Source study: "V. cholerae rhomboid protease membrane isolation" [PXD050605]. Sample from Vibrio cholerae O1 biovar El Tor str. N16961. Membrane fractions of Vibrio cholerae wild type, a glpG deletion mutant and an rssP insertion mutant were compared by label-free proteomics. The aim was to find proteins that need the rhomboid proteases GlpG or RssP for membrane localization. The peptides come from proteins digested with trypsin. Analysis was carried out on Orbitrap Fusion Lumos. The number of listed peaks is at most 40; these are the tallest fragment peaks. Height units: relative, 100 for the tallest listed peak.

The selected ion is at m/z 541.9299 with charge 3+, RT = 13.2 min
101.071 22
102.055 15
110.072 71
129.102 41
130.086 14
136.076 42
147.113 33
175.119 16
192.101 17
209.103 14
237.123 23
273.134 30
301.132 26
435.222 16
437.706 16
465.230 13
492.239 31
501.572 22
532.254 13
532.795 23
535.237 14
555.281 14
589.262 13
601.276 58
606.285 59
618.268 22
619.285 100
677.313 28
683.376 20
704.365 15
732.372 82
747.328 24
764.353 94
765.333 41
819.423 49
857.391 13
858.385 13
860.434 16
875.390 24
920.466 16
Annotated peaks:
b5: 619.285
y8: 764.353
b6: 732.372
y6: 606.285
b5-H2O: 601.276
y1-H2O: 129.102
y1: 147.113
y5: 492.239
y7: 677.313
y9-NH3: 875.390
y8-NH3: 747.328
immonium Q: 101.071
y9-H2O²⁺: 437.706
b7: 860.434
y4: 435.222
y1-NH3: 130.086
b8-H2O²⁺: 465.230
b4: 532.254
y6-NH3: 589.262
Leading candidate: M[Oxidation]RDLSLQSANGSNSK [99%]
Modified residues: oxidation on M1; Error: -0.2 ppm; Share of listed intensity explained: 57%; Bonds covered: 9 of 14; Order not fixed by the main ion series: M1-L4, S12-S14